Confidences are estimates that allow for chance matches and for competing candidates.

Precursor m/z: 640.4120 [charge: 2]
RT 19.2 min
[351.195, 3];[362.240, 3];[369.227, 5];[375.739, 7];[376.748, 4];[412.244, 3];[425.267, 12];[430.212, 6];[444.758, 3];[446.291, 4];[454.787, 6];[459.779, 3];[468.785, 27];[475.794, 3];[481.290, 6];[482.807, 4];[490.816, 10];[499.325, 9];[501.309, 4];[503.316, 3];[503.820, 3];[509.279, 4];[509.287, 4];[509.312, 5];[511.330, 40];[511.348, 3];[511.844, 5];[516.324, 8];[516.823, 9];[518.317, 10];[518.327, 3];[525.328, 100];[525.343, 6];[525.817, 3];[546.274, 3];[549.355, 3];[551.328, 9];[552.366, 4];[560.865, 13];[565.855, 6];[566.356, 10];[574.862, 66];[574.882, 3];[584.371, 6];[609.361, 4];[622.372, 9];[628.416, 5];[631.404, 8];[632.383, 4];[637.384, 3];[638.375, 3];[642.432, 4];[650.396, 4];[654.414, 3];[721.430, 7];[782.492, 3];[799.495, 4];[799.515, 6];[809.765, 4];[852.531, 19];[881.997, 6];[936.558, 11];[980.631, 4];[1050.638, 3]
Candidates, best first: {"LSVKAKTAHIVL": "99%"}
Precursor mass error: +5.5 ppm
Cleavages seen: 6 of 11
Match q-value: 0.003
From protein: Carbamoyl-phosphate synthase [ammonia], mitochondrial (Cps1, Q8C196)
Protein's organism: Mus musculus
Fragment assignments: 852.531 y_8, 980.631 y_9, 490.816 y_9(2+), 499.325 b_5, 936.558 b_9, 468.785 b_9(2+), 525.328 b_10(2+), 574.862 b_11(2+), 459.779 b_9-H2O(2+), 516.324 b_10-H2O(2+), 565.855 b_11-H2O(2+), 631.404 p-H2O(2+), 516.823 b_10-H2O(2+) iso1

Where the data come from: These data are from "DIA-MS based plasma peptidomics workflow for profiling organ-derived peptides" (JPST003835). Sample origin: Mus musculus. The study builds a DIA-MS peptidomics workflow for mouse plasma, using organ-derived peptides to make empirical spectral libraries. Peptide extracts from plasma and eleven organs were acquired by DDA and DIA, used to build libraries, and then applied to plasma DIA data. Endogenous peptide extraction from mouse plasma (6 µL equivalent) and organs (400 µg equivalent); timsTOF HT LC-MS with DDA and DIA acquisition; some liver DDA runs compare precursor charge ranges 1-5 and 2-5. Conditions of this sample: material: liver; extract: endogenous peptide extract. Take into account that no protease digestion was applied to these peptides. Analysis was carried out on timsTOF HT.